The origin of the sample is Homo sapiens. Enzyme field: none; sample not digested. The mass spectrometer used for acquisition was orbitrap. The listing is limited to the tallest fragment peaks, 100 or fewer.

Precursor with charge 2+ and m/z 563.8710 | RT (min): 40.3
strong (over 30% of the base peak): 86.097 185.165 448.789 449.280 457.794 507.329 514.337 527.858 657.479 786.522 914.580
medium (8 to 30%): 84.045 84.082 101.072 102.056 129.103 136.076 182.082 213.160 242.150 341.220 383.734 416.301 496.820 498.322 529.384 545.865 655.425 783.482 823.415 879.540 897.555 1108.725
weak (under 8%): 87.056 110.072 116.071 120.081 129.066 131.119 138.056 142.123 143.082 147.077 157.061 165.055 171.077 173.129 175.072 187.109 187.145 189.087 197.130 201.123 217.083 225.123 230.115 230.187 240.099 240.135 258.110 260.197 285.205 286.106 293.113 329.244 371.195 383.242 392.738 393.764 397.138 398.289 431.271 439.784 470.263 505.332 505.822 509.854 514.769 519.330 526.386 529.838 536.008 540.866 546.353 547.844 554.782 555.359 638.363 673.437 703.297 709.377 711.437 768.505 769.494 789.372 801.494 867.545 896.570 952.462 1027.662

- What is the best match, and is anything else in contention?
  VLQEKLRKL (confidence 99%)

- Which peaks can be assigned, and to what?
  914.58,y7+
514.34,y8++
185.17,a2+
786.52,y6+
448.79,y7-H2O++
449.28,y7-NH3++
86.10,immonium L/I
657.48,y5+
457.79,y7++
101.07,immonium Q
529.38,y4+
213.16,b2+
498.32,b8++
84.05,immonium E-H2O
897.56,y7-NH3+
416.30,y3+
341.22,b3+
84.08,immonium K-NH3
242.15,int(LQ)
102.06,immonium E
258.11,int(QE)
260.20,y2+
896.57,y7-H2O+
867.55,b7+
1027.66,y8+
768.51,y6-H2O+
470.26,b4+
393.76,y6++
505.82,y8-NH3++
711.44,b6+
555.36,precursor-NH3++
240.10,int(QE-H2O)
230.12,int(QE-CO)
371.20,int(LQE)
398.29,y3-H2O+
769.49,y6-NH3+
526.39,int(KLRK)
505.33,y8-H2O++
329.24,y5++
285.21,int(RK)

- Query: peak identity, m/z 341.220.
  You are looking at b3+ at m/z 341.220, which corresponds to the first 3 residues (VLQ), charge 1+.

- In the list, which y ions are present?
  y2, y3, y4, y5, y6, y7 and y8.

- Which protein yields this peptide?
  E3 ubiquitin-protein ligase MYLIP (MYLIP, Q8WY64), residues 373 to 381.